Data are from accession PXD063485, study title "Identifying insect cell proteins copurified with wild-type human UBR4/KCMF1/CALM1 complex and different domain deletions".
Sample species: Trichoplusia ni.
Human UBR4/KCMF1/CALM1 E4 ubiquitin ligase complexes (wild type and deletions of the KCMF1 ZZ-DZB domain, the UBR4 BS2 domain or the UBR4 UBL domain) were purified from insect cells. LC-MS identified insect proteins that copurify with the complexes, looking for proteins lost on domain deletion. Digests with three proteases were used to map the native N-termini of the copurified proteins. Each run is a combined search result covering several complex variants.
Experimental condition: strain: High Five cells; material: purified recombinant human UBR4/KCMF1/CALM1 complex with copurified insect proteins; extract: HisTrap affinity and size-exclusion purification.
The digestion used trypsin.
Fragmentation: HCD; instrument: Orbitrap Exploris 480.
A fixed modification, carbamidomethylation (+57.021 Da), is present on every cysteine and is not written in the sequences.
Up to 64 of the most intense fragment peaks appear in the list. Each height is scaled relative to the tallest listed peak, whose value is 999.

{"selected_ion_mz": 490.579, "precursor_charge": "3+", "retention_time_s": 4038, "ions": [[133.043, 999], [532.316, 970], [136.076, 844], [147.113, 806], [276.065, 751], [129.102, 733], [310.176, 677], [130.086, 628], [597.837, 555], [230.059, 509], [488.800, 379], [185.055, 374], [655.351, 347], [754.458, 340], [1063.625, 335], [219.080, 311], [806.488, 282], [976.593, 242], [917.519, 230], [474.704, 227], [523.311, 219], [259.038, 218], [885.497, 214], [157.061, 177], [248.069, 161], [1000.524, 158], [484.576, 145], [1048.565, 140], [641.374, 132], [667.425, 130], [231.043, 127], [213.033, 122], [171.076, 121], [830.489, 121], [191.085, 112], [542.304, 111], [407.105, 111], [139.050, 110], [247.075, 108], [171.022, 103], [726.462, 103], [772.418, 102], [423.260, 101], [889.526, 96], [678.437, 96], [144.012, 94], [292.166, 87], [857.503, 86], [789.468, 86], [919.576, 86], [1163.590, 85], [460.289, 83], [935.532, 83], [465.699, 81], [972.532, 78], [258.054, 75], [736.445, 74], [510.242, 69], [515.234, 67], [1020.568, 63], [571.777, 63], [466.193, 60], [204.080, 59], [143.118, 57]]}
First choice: CDMSGLQRVLYK
Conf.: high
Chemical formula: C62H104N18O19S2
Share of listed intensity explained: 70%
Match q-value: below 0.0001
Source protein: ATP-dependent helicase brm (LOC113492515, A0A7E5VBY5)
Location: 1100-1111
Interpreted peaks:
y1+: 147.113
y2+: 310.176
y3+: 423.260
y6+: 806.488
y7+: 919.576
y7++: 460.289
y8+: 976.593
y8++: 488.800
y9+: 1063.625
y9++: 532.316
y10++: 597.837
y11++: 655.351
b2+: 276.065
b3+: 407.105
b8++: 474.704
y1-H2O+: 129.102
y1-NH3+: 130.086
y2-H2O+: 292.166
y6-NH3+: 789.468
y9-H2O++: 523.311
b2-H2O+: 258.054
b8-H2O++: 465.699
b8-NH3++: 466.193
b9-H2O++: 515.234
b10-H2O++: 571.777
a1+: 133.043
a2+: 248.069
precursor-H2O+++: 484.576
int. MS-CO: 191.085
int. MS: 219.080
int. DM: 247.075
Imm-Y: 136.076